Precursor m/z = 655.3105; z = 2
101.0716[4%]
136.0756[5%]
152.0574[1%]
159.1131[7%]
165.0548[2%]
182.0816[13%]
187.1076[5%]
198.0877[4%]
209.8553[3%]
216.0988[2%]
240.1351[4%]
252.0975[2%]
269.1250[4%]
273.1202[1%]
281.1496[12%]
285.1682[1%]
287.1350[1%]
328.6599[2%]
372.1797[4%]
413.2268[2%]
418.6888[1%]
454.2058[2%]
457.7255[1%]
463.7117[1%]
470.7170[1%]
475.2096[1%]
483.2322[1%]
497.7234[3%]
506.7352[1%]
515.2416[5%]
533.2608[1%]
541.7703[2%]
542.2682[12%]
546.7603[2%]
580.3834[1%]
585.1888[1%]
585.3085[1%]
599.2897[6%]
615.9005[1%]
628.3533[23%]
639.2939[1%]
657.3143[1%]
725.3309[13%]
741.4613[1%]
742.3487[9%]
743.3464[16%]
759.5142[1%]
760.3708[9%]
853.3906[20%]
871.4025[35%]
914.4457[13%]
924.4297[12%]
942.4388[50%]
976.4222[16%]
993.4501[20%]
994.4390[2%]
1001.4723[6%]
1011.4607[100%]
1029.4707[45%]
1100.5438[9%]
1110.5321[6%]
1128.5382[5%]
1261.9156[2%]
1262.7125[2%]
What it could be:
1) RQQEGGSQASVY, probability 99%
Elemental formula: C53H84N18O21
Calculated monoisotopic mass: 1308.6058 Da
Precursor mass error: +0.5 ppm
Protein: Activating molecule in BECN1-regulated autophagy protein 1 (AMBRA1, Q9C0C7)
Order not shown by the fragments: R1-Q2
Ion assignments: 101.0716 -> Q immonium, 136.0756 -> Y immonium, 159.1131 -> internal SV-CO, 182.0816 -> y1+, 187.1076 -> internal SV, 198.0877 -> internal SQ-H2O, 216.0988 -> internal SQ, 269.1250 -> internal SQA-H2O, 273.1202 -> internal GSQ, 281.1496 -> y2+, 285.1682 -> b2+, 287.1350 -> internal SQA, 328.6599 -> b6++, 372.1797 -> b7++, 413.2268 -> b3+, 515.2416 -> b10++, 542.2682 -> b4+, 599.2897 -> b5+, 725.3309 -> b7-H2O+, 743.3464 -> b7+, 853.3906 -> b8-H2O+, 871.4025 -> b8+, 914.4457 -> a9+, 924.4297 -> b9-H2O+, 942.4388 -> b9+, 1001.4723 -> a10+, 1011.4607 -> b10-H2O+, 1029.4707 -> b10+, 1100.5438 -> a11+, 1110.5321 -> b11-H2O+, 1128.5382 -> b11+

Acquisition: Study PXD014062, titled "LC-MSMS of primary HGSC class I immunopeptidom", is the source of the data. The sample was taken from Homo sapiens. Proteolytic digestion was not part of the sample preparation. These spectra were measured on Q Exactive HF.